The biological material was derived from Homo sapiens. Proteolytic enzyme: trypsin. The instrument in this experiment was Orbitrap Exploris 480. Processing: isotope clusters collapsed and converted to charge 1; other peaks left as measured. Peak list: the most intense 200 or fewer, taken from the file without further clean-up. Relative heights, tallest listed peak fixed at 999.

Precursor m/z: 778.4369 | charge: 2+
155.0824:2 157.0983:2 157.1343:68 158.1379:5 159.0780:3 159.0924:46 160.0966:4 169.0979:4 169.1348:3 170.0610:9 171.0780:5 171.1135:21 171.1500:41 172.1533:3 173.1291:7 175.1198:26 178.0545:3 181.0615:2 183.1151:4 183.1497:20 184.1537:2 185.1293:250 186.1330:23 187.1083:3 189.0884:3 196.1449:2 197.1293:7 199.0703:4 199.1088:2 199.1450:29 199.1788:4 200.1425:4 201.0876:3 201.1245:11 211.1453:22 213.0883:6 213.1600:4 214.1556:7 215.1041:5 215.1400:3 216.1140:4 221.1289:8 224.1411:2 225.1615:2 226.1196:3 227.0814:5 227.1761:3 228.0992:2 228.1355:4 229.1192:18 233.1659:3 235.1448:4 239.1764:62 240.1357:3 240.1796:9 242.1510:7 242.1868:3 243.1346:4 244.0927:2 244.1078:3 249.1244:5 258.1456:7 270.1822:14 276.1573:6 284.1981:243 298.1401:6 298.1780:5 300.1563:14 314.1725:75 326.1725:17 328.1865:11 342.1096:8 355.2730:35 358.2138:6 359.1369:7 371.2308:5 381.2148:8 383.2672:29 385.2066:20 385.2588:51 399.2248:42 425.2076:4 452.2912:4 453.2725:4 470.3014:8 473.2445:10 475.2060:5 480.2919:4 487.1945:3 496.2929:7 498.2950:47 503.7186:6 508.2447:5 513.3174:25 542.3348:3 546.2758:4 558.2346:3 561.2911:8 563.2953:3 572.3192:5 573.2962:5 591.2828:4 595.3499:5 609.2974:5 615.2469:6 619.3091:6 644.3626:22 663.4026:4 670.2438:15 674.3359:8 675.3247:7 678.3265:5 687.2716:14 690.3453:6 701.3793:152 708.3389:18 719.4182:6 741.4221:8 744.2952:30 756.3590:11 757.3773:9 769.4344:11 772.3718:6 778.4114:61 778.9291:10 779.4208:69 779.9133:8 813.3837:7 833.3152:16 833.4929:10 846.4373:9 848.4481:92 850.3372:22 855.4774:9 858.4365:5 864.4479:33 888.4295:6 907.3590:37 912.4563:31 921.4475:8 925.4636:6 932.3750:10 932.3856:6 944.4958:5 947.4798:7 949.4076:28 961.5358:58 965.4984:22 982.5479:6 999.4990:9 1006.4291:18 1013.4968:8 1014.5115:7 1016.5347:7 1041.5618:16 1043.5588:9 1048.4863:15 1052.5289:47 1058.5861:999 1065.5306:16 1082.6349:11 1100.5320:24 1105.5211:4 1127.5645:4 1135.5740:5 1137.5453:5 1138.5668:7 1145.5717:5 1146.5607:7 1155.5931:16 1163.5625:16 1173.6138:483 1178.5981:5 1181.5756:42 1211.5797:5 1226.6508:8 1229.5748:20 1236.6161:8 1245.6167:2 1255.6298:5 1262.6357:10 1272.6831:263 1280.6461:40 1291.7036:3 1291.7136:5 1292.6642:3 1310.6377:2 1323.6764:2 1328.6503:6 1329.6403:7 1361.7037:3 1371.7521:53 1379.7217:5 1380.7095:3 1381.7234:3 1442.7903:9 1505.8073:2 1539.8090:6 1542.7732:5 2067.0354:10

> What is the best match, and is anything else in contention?
LAVVDPLFGMQPIR
Certainty: almost certain, 99%

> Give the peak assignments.
157.1343 [a2] | 158.1379 [a2 13C] | 171.1135 [internal-AV] | 171.1500 [internal-VV-CO] | 172.1533 [internal-VV-CO 13C] | 175.1198 [y1] | 183.1497 [internal-PL-CO] | 184.1537 [internal-PL-CO 13C] | 185.1293 [b2] | 186.1330 [b2 13C] | 187.1083 [internal-VD-CO] | 199.1450 [internal-VV] | 211.1453 [internal-PL] | 213.0883 [internal-DP] | 215.1041 [internal-VD] | 226.1196 [internal-QP] | 270.1822 [internal-AVV] | 284.1981 [b3] | 314.1725 [internal-VVD] | 326.1725 [internal-DPL] | 355.2730 [a4] | 358.2138 [internal-PLF] | 383.2672 [b4] | 385.2588 [y3] | 470.3014 [a5] | 473.2445 [internal-DPLF] | 496.2929 [y4-NH3] | 498.2950 [b5] | 513.3174 [y4] | 546.2758 [internal-PLFGM] | 595.3499 [b6] | 644.3626 [y5] | 674.3359 [internal-PLFGMQ] | 701.3793 [y6] | 769.4344 [prec-H2O++] | 848.4481 [y7] | 961.5358 [y8] | 1041.5618 [y9-NH3] | 1043.5588 [b10] | 1058.5861 [y9] | 1155.5931 [y10-H2O] | 1173.6138 [y10] | 1272.6831 [y11] | 1371.7521 [y12] | 1442.7903 [y13]

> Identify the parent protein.
Asparagine synthetase [glutamine-hydrolyzing] (ASNS, P08243), residues 50 to 63.

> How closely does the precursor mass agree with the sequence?
The computed m/z is 778.4369; the error is therefore 0.0 ppm.